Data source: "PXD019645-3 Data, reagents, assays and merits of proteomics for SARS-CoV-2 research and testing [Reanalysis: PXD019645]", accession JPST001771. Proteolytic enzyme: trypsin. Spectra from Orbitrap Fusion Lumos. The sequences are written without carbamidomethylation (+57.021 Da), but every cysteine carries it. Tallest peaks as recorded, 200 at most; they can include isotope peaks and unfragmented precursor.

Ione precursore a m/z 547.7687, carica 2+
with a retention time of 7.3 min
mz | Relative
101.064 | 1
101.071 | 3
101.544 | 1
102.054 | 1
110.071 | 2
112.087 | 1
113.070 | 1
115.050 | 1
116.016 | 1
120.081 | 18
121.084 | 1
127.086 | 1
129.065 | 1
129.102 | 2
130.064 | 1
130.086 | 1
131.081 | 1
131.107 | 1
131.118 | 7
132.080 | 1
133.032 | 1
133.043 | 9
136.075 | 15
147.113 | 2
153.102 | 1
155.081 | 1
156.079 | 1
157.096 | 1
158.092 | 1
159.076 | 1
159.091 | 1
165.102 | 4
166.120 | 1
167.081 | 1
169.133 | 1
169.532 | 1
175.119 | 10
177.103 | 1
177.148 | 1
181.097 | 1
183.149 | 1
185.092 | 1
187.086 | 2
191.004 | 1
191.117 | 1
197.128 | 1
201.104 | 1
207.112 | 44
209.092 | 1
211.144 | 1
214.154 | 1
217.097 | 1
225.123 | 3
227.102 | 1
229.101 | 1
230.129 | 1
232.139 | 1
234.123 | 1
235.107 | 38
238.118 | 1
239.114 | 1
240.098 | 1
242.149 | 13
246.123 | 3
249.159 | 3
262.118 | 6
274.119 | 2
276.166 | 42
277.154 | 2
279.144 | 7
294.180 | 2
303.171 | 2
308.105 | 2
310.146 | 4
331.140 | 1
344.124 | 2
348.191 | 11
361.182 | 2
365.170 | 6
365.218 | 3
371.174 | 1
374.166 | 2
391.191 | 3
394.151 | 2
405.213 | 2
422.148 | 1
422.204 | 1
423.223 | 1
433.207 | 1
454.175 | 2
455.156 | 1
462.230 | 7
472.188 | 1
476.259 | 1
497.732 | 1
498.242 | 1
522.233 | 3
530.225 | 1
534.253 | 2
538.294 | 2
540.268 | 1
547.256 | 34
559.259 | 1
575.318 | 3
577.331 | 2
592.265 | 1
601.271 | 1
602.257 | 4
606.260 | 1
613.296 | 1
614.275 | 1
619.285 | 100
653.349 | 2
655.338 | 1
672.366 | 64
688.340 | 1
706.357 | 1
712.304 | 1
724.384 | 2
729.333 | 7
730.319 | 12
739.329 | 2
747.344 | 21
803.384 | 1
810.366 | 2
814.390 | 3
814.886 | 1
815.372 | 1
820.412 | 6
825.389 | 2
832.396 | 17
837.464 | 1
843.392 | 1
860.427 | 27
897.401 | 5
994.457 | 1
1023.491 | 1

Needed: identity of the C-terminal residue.
Arginine, R.

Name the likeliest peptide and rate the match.
AYLQPMDTR - almost certain

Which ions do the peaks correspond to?
101.07 (imm Q), 112.09 (imm R-NH3), 136.08 (imm Y), 158.09 (y1-NH3), 175.12 (y1), 201.10 (internal PM-CO), 207.11 (a2), 214.15 (internal LQ-CO), 217.10 (b2-H2O), 229.10 (internal PM), 235.11 (b2), 242.15 (internal LQ), 249.16 (internal YL-CO), 276.17 (y2), 277.15 (internal YL), 310.15 (y5++), 344.12 (internal PMD), 348.19 (b3), 365.17 (y6-H2O++), 374.17 (y3-NH3), 391.19 (y3), 405.21 (internal YLQ), 422.20 (y7-NH3++), 472.19 (internal QPMD), 522.23 (y4), 601.27 (y5-H2O), 602.26 (y5-NH3), 619.29 (y5), 729.33 (y6-H2O), 730.32 (y6-NH3), 747.34 (y6), 860.43 (y7), 1023.49 (y8)

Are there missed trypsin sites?
It has none.

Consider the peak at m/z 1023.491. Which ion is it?
The peak at m/z 1023.491 is assigned to y8, which represents the last 8 residues (YLQPMDTR), charge 1+.

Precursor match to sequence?
Calculated m/z 547.7686 implies an error of +0.2 ppm.